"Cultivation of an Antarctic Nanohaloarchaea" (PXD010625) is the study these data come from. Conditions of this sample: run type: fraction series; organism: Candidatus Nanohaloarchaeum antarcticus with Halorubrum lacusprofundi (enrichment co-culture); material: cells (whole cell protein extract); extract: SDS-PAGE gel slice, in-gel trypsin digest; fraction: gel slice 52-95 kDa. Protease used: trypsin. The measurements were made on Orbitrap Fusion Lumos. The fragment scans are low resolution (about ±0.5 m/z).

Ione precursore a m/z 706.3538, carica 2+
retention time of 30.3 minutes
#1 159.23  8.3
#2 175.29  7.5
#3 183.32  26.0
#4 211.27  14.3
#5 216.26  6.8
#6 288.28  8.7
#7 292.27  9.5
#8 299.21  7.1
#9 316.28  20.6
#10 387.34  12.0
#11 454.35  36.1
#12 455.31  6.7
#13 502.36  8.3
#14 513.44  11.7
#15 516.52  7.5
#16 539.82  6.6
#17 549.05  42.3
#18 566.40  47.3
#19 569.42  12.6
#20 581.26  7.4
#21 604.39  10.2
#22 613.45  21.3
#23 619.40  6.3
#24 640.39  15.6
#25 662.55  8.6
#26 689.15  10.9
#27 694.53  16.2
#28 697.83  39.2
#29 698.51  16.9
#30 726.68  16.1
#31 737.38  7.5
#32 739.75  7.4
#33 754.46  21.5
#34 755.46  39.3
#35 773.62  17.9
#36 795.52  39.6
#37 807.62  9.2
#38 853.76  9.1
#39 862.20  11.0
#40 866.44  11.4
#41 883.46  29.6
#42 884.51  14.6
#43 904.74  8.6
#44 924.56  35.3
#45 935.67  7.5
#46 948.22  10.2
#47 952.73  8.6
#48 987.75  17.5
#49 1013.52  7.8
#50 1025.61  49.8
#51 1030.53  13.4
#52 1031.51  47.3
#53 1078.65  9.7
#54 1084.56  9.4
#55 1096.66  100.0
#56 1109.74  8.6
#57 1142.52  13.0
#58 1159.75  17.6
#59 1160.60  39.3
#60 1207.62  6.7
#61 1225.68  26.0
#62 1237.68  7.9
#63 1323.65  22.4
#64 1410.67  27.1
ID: WEATETKPFFR, 99%
Chemical formula: C67H94N16O18 | Monoisotopic mass: 1410.6932 Da | Matched intensity: 45% | Backbone bonds with an ion: 8 of 10 | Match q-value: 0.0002 | Residues the ladder does not order: P8-F10
Fragment assignments:
175.29,y1
288.28,a2
299.21,b2-NH3
316.28,b2
387.34,b3
513.44,y8^2+
539.82,y9-H2O^2+
549.05,y9^2+
566.40,y4
604.39,y10-H2O^2+
613.45,y10^2+
619.40,b10^2+
694.53,y5
697.83,prec-H2O^2+
795.52,y6
924.56,y7
1025.61,y8
1078.65,y9-H2O
1096.66,y9
1207.62,y10-H2O
1225.68,y10
1237.68,b10